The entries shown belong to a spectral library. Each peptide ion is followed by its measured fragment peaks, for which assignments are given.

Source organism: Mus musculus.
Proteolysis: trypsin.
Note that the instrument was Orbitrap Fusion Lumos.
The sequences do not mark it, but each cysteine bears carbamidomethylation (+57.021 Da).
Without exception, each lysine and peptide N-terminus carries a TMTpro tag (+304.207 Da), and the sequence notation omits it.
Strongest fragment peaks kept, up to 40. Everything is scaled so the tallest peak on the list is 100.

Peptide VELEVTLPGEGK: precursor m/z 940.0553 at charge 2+
x=110.071 y=18.4
x=120.080 y=21.9
x=136.075 y=18.9
x=159.091 y=10.6
x=175.118 y=9.4
x=181.587 y=10.6
x=230.169 y=63.4
x=232.176 y=10.7
x=244.212 y=17.7
x=305.214 y=43.8 (tag ion)
x=323.224 y=14.6
x=376.287 y=27.3 (a1)
x=388.288 y=13.0
x=404.282 y=43.7 (b1)
x=406.261 y=23.5
x=434.256 y=33.5
x=451.319 y=45.7 (y1)
x=508.340 y=27.5 (y2)
x=522.356 y=9.4
x=533.324 y=52.0 (b2)
x=555.299 y=10.6
x=562.295 y=10.5
x=581.325 y=21.7
x=609.389 y=9.5
x=646.408 y=22.2 (b3)
x=668.356 y=22.2
x=710.434 y=12.9
x=728.424 y=18.1
x=747.454 y=11.7 (a4)
x=775.450 y=72.6 (b4)
x=777.387 y=13.4
x=791.456 y=100.0 (y5)
x=874.518 y=29.3 (b5)
x=904.540 y=11.2 (y6)
x=931.540 y=9.9 (p-NH3²⁺)
x=957.555 y=33.6 (b6-H2O)
x=975.566 y=25.6 (b6)
x=1056.531 y=10.2
x=1070.641 y=13.2 (b7-H2O)
x=1083.572 y=24.1
Posterior probability: 99%

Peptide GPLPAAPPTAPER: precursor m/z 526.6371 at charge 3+
x=110.071 y=11.7
x=120.081 y=6.3
x=136.075 y=8.9
x=141.102 y=7.2 (PA-CO internal)
x=169.097 y=13.3 (PA internal)
x=175.119 y=14.9 (y1)
x=230.170 y=9.2
x=240.134 y=4.8 (PAA internal)
x=271.173 y=4.3
x=305.214 y=11.7 (tag ion)
x=323.225 y=8.8
x=335.216 y=5.2
x=362.236 y=44.3 (b1)
x=367.197 y=5.9 (APPT internal)
x=384.187 y=10.1 (y3-NH3)
x=401.214 y=7.1 (y3)
x=418.298 y=4.7
x=420.241 y=5.8
x=451.320 y=24.4
x=472.251 y=9.3 (y4)
x=498.307 y=12.9
x=508.341 y=4.3
x=533.283 y=5.1
x=544.377 y=26.3 (a3)
x=557.300 y=6.4
x=564.404 y=4.5
x=571.369 y=5.0
x=572.372 y=100.0 (b3)
x=573.299 y=14.7 (y5)
x=591.305 y=10.9
x=606.340 y=4.8
x=670.350 y=75.6 (y6)
x=712.466 y=6.9 (a5)
x=740.462 y=20.6 (b5)
x=750.377 y=6.1 (y7-NH3)
x=767.403 y=79.5 (y7)
x=811.498 y=9.8 (b6)
x=838.440 y=10.0 (y8)
x=896.505 y=6.6
x=909.477 y=7.2 (y9)
Posterior probability: 99%

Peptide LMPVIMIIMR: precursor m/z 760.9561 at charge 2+
x=110.071 y=5.1
x=120.080 y=13.9
x=136.075 y=9.6
x=169.133 y=4.3
x=175.118 y=20.2 (y1)
x=197.128 y=6.3
x=230.170 y=10.4
x=305.214 y=14.4 (tag ion)
x=310.212 y=8.1 (PVI internal)
x=324.697 y=4.3
x=390.302 y=8.3 (a1)
x=418.298 y=22.6 (b1)
x=441.252 y=10.0 (MPVI internal)
x=448.743 y=13.1
x=451.319 y=20.3
x=498.277 y=13.4
x=535.304 y=8.9
x=541.341 y=8.7
x=549.338 y=14.5 (b2)
x=554.336 y=8.0 (PVIMI internal)
x=564.403 y=6.2
x=648.388 y=9.4
x=745.459 y=15.1 (b4)
x=776.448 y=7.5 (y6)
x=858.542 y=12.6 (b5)
x=904.505 y=5.9
x=972.572 y=21.6 (y8)
x=989.584 y=8.0 (b6)
x=1061.524 y=5.7
x=1103.611 y=14.2 (y9)
x=1216.697 y=4.2
x=1291.740 y=6.6
x=1346.755 y=6.4
x=1348.759 y=6.7
x=1360.769 y=38.0
x=1363.776 y=30.8
x=1364.780 y=100.0
x=1390.766 y=7.0
x=1393.779 y=4.7
x=1520.902 y=26.2 (p)
Posterior probability: 99%

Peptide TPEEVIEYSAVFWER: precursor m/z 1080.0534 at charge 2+
x=110.071 y=19.1
x=120.080 y=20.9 (immonium F)
x=136.075 y=18.7 (immonium Y)
x=159.091 y=12.3 (immonium W)
x=175.118 y=43.5 (y1)
x=199.107 y=12.4 (PE-CO internal)
x=227.102 y=18.8 (PE internal)
x=230.170 y=43.8
x=305.214 y=58.4 (tag ion)
x=323.224 y=16.6
x=356.144 y=35.0 (PEE internal)
x=362.235 y=29.3
x=378.267 y=33.9 (a1)
x=406.261 y=87.8 (b1)
x=418.298 y=12.7
x=420.240 y=19.4
x=451.319 y=37.8
x=455.213 y=34.5 (PEEV internal)
x=490.240 y=12.1 (y3)
x=637.308 y=13.0 (y4)
x=722.365 y=13.5
x=761.398 y=27.9 (b4)
x=765.387 y=12.4
x=807.413 y=12.1 (y6)
x=860.467 y=26.9 (b5)
x=894.446 y=17.6 (y7)
x=963.468 y=32.5
x=981.478 y=12.7
x=1057.508 y=43.7 (y8)
x=1076.553 y=18.5
x=1186.550 y=25.6 (y9)
x=1215.699 y=44.3
x=1299.635 y=26.1 (y10)
x=1328.785 y=13.5
x=1398.702 y=27.3 (y11)
x=1527.746 y=24.5 (y12)
x=1753.839 y=100.0 (y14)
x=1985.953 y=24.2
x=1998.958 y=16.1
x=2159.098 y=39.0 (p)
Posterior probability: 99%